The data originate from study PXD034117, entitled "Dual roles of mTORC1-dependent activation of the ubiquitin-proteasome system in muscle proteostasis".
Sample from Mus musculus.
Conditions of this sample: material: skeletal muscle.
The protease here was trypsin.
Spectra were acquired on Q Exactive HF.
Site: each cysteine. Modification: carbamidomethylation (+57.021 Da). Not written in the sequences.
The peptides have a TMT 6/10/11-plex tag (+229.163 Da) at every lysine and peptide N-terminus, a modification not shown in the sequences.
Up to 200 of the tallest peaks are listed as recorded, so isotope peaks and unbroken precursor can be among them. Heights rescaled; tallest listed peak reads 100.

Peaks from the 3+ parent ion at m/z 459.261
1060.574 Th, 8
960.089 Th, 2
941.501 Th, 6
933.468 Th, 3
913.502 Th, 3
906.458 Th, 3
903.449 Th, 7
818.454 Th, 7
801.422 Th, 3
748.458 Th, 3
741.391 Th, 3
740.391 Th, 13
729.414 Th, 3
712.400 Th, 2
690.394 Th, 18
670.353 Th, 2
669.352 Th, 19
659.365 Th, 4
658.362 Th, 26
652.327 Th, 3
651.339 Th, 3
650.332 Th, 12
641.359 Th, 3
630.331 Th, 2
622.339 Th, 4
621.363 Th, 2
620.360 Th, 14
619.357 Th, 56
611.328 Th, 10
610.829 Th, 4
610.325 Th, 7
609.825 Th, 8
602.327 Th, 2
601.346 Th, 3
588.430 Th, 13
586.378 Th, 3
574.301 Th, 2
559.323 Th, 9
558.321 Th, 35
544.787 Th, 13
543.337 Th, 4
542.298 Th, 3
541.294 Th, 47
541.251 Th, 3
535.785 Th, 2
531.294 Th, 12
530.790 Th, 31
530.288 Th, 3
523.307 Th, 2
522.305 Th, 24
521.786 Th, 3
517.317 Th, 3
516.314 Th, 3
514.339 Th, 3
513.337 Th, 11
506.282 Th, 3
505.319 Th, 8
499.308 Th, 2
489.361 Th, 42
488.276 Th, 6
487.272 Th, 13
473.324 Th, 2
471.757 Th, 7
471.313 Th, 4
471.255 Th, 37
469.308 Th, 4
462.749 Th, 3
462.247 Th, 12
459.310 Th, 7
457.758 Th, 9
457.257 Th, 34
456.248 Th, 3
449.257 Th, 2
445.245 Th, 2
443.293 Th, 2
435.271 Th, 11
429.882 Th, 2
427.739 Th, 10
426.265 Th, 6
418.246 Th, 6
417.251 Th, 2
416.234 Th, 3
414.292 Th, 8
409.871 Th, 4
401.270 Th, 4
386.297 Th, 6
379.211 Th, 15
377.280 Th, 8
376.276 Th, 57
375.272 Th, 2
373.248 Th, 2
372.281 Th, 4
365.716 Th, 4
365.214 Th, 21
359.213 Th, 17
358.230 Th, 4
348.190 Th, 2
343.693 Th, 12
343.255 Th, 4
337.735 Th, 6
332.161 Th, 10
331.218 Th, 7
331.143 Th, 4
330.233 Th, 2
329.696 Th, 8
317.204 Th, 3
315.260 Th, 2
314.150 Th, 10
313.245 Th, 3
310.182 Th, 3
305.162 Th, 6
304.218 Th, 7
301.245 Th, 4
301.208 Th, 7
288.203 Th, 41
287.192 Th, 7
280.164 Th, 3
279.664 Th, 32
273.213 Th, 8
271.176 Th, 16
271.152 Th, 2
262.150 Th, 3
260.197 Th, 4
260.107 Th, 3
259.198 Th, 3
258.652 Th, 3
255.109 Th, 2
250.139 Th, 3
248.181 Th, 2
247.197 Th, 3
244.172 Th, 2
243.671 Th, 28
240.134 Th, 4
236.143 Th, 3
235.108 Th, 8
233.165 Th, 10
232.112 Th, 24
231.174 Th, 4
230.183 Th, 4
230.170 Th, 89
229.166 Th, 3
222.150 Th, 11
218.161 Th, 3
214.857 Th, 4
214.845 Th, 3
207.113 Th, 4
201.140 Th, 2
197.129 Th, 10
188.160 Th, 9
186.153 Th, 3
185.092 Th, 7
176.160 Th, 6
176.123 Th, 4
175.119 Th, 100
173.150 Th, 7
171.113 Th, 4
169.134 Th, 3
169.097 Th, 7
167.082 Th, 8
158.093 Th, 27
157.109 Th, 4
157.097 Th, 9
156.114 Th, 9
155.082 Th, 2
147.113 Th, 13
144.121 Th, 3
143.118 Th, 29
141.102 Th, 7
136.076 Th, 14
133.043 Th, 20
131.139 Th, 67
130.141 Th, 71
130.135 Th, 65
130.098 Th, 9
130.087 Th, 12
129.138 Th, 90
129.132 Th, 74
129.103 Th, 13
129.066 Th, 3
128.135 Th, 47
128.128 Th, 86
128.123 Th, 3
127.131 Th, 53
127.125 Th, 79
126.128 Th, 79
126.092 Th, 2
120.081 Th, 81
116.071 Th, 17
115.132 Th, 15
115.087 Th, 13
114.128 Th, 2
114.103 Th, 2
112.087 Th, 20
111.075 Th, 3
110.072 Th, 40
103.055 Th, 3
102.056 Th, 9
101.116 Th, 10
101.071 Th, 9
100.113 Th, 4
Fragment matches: immonium Q = 101.071, immonium R-NH3 = 112.087, immonium F = 120.081, tag reporter = 126.128, tag reporter = 127.125, tag reporter = 127.131, tag reporter = 128.123, tag reporter = 128.128, tag reporter = 128.135, tag reporter = 129.132, tag reporter = 129.138, tag reporter = 130.135, tag reporter = 130.141, tag reporter = 131.139, internal-AP-CO = 141.102, internal-PS-CO = 157.097, y1-H2O = 157.109, y1-NH3 = 158.093, internal-PS-H2O = 167.082, internal-AP = 169.097, y1 = 175.119, y1 iso1 = 176.123, internal-PS = 185.092, internal-SF-CO = 207.113, b2(2+) = 222.150, whole tag = 230.170, whole tag iso1 = 231.174, internal-SF = 235.108, a1 = 259.198, b3-NH3(2+) = 271.152, y2-NH3 = 271.176, b3(2+) = 279.664, b3(2+) iso1 = 280.164, b1 = 287.192, y2 = 288.203, y5(2+) = 310.182, internal-PSF-H2O = 314.150, internal-PSF = 332.161, b4(2+) = 343.693, internal-SFL = 348.190, b5(2+) = 379.211, y3-NH3 = 418.246, b2-NH3 = 426.265, b6(2+) = 427.739, y3 = 435.271, b2 = 443.293, internal-PSFL = 445.245, b7-H2O(2+) = 462.247, b7-H2O(2+) iso1 = 462.749, b7(2+) = 471.255, b7(2+) iso1 = 471.757, y4 = 522.305, y4 iso1 = 523.307, b8-H2O(2+) = 535.785, b3-NH3 = 541.294, b3-NH3 iso1 = 542.298, b8(2+) = 544.787, b3 = 558.321, b3 iso1 = 559.323, y5-H2O = 601.346, y5-NH3 = 602.327, y5 = 619.357, y5 iso1 = 620.360, y5 iso2 = 621.363, b4-NH3 = 669.352, b4-NH3 iso1 = 670.353, y6 = 690.394, b5-NH3 = 740.391, b5-NH3 iso1 = 741.391, y7-NH3 = 801.422, y7 = 818.454, a7 = 913.502, b7 = 941.501
Plausible peptides:
- GRDQAPSFLR (99%)
Modifications: only the fixed ones
Share of listed intensity explained: 63%
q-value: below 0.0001
Protein: Obscurin, cytoskeletal calmodulin and titin-interacting RhoGEF (Obscn, F6TJX7)
Species: Mus musculus
Residues whose order the peaks leave open: none